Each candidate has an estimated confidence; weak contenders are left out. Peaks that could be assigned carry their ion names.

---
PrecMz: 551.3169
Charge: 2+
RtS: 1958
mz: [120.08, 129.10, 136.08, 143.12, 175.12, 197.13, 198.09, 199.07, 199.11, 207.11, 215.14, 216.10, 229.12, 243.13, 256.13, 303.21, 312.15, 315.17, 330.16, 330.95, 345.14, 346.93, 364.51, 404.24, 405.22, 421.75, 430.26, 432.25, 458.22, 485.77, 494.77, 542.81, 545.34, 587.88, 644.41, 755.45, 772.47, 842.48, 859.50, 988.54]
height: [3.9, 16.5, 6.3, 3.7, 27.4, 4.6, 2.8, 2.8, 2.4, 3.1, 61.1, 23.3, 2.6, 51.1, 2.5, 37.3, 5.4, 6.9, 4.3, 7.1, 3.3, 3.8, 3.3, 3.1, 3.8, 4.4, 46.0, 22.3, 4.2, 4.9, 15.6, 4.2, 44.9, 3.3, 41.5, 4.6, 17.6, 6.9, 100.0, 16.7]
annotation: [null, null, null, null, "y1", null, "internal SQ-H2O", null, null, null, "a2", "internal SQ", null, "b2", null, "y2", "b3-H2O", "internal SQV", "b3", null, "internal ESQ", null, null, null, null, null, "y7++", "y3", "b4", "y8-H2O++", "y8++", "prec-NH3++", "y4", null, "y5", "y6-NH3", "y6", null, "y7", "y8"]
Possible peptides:
1. LESQVLEKR, 0.99
PTMs: none
Protein match: Tubulin-specific chaperone C (TBCC, Q15814)
Protein positions: 189-197
Species: Homo sapiens
Precursor neutral mass: 1100.619 Da
Stretches of unproven order: none

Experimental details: organism=Homo sapiens. Note that fragmentation was by HCD.